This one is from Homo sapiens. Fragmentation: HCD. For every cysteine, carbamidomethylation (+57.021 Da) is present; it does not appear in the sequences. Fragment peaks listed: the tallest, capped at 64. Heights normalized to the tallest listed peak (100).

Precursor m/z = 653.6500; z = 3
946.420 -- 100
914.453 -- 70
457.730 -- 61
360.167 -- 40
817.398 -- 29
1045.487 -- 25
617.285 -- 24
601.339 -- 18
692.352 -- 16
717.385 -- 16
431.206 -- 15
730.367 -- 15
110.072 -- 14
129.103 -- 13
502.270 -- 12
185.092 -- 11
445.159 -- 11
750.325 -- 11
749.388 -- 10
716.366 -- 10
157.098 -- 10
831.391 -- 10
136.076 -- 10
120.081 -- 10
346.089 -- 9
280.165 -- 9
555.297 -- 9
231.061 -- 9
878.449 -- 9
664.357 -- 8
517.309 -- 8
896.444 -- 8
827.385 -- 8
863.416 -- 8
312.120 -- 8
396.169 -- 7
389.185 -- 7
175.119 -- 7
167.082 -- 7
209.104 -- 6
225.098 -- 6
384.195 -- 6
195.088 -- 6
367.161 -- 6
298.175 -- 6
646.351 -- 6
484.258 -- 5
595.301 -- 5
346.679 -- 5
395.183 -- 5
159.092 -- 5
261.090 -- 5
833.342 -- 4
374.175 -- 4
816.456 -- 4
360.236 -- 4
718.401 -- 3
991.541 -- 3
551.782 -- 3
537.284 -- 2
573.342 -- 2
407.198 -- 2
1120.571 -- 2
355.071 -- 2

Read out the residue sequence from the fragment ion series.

In neutral form, the 3+ precursor at m/z 653.6500 has a mass of 1957.928 Da.

y ladder, read from the C-terminal end, beginning with water plus a proton (19.018):
y? 360.167: +341.149 = an unassigned stretch
y? 431.206: +71.039 = A
y? 617.285: +186.079 = W
y? 730.367: +113.082 = L/I
y? 817.398: +87.031 = S
y? 914.453: +97.055 = P
Delta (MH+ - last y): 1044.48 = an unassigned stretch

Series: b; read from: N-terminus; start: a proton (1.007):
b? 389.185: +388.178 = an unassigned stretch
b? 502.270: +113.085 = L/I
b? 601.339: +99.069 = V
b? 716.366: +115.027 = D
b? 831.391: +115.025 = D
b? 946.420: +115.029 = D
b? 1045.487: +99.067 = V

That gives <gap 388.178>LVDDDVPSLWA<gap 341.149>; these steps do not settle the rest. Each L may be isoleucine.

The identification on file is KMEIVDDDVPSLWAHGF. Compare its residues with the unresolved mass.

KME weighs 388.178, for the gap of 388.178.
HGF weighs 341.149, for the gap of 341.149.
Total: 1957.924 Da calculated, 1957.928 Da from the precursor.

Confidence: 99%
Assignments: imm. H (110.072) | imm. F (120.081) | PS-CO internal (157.098) | imm. W (159.092) | PS-H2O internal (167.082) | PS internal (185.092) | HG internal (195.088) | AH internal (209.104) | DD internal (231.061) | ME internal (261.090) | PSL-H2O internal (280.165) | PSL internal (298.175) | DDD internal (346.089) | y3 (360.167) | MEI internal (374.175) | b3 (389.185) | WAH internal (395.183) | b7-H2O^2+ (407.198) | y4 (431.206) | VDDD internal (445.159) | y8^2+ (457.730) | b4-H2O (484.258) | b4 (502.270) | PSLWA internal (555.297) | a5 (573.342) | b5 (601.339) | y5 (617.285) | PSLWAH internal (692.352) | b6 (716.366) | y6 (730.367) | y7 (817.398) | b7 (831.391) | y8-H2O (896.444) | y8 (914.453) | b8 (946.420) | b9 (1045.487)